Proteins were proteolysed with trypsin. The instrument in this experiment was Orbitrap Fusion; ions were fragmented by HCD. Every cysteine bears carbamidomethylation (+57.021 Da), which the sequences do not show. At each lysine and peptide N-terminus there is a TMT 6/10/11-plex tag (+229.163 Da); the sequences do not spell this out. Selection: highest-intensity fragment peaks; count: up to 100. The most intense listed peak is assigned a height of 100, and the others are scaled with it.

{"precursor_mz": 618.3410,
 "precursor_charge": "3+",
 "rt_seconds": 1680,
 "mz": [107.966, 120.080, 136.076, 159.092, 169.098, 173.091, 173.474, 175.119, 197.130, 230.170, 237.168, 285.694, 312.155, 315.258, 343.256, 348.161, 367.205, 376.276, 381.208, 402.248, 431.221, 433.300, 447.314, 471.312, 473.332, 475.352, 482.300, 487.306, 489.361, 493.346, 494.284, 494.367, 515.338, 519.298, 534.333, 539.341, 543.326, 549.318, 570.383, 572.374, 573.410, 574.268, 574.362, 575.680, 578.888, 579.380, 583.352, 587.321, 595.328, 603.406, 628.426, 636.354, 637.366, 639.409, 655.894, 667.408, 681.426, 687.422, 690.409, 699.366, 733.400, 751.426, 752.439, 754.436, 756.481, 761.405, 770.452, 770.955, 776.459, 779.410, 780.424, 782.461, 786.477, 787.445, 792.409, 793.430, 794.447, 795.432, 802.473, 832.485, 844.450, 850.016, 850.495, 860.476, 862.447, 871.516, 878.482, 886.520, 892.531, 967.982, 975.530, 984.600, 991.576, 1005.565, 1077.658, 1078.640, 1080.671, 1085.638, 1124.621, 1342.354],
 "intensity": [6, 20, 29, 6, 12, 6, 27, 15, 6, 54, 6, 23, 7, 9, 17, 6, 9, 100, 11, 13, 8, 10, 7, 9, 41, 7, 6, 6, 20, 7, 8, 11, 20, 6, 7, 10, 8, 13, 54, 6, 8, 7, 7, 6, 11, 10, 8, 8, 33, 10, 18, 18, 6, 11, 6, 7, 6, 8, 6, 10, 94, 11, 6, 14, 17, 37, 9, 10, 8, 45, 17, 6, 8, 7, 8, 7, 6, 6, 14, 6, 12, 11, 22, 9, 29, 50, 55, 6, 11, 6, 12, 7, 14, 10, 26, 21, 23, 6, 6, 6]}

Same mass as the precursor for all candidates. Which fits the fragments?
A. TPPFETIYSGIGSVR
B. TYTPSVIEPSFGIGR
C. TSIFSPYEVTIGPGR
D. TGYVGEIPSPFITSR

B fits best. b and y ions matched: 1 for A, 13 for B, 1 for C and 2 for D.

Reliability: almost certain
Assignments: 175.119 (y1); 402.248 (y4); 549.318 (y5); 636.354 (y6); 733.400 (y7); 367.205 (y7++); 862.447 (y8); 975.530 (y9); 494.284 (b2); 595.328 (b3); 779.410 (b5); 878.482 (b6); 991.576 (b7); 844.450 (y8-H2O); 761.405 (b5-H2O); 860.476 (b6-H2O); 751.426 (a5); 850.495 (a6); 120.080 (immonium F); 136.076 (immonium Y); 230.170 (whole tag)